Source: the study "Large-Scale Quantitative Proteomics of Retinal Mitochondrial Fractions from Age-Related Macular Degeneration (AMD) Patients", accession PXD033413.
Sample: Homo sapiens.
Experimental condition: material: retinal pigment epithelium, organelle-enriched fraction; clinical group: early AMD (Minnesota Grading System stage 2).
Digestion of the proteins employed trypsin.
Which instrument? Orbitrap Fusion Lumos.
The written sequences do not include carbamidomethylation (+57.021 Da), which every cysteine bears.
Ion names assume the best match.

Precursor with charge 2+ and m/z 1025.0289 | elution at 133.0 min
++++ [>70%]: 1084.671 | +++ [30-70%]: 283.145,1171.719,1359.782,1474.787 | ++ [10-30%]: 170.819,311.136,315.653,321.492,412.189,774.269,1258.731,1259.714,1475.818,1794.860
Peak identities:
- a2, 283.145
- b2, 311.136
- b3, 412.189
- y10, 1084.671
- y11, 1171.719
- y12, 1258.731
- y13, 1359.782
- y14, 1474.787
Top candidate: FYTYDTSSPSILTLTAIR
How sure: 90%
Modifications: none; Formula: C94H145N21O30; Theoretical neutral mass: 2048.0466 Da; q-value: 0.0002; Neutral mass: 2048.043 Da; Cleavage: one end was not made by the enzyme